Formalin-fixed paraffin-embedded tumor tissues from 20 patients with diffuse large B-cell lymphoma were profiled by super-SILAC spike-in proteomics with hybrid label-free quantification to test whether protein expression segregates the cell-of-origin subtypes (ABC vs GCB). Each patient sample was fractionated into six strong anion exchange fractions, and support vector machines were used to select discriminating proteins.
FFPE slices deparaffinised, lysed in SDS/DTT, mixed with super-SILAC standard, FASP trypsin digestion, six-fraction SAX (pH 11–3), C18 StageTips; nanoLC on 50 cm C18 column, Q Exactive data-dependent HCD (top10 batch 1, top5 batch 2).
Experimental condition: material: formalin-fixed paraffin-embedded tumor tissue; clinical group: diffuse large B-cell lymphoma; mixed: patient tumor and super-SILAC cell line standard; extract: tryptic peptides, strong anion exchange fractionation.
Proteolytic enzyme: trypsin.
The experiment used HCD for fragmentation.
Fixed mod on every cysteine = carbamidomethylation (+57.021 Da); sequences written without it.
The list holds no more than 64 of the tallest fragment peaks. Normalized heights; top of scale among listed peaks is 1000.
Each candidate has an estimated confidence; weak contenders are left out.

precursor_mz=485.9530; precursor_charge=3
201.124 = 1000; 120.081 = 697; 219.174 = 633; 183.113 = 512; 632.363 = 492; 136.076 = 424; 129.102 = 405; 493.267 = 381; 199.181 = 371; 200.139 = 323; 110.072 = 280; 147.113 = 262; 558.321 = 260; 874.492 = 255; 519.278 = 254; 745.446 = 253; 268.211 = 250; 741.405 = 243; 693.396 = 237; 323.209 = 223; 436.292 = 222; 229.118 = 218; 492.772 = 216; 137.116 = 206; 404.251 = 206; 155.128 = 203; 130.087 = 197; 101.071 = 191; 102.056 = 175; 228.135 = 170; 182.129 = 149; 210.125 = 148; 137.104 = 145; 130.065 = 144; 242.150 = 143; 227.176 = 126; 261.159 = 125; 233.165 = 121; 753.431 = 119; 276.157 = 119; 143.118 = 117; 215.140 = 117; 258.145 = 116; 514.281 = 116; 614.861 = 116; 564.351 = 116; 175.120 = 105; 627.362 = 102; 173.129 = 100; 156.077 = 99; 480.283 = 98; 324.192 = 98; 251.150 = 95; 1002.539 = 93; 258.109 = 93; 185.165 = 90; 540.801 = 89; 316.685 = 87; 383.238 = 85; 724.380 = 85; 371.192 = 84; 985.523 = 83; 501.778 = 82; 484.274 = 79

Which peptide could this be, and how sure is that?
QVILQELLDKEK
How sure: 99%

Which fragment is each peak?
{"101.071": "a1", "102.056": "imm(E)", "129.102": "y1-18", "130.087": "y1-17", "147.113": "y1", "200.139": "a2", "210.125": "b2-18", "228.135": "b2", "258.145": "y2-18", "276.157": "y2", "316.685": "y5^2", "323.209": "b3-18", "324.192": "b3-17", "371.192": "int(LQE)", "404.251": "y3", "436.292": "b4-18", "480.283": "parent-17^3", "484.274": "int(ILQE)", "492.772": "y8-18^2", "493.267": "y8-17^2", "501.778": "y8^2", "519.278": "y4", "558.321": "y9^2", "564.351": "b5-18", "614.861": "y10^2", "632.363": "y5", "693.396": "b6-18", "745.446": "y6", "874.492": "y7", "985.523": "y8-17", "1002.539": "y8"}

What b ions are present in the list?
b2.

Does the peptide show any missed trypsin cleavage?
The chain stayed uncut after K10, which makes 1.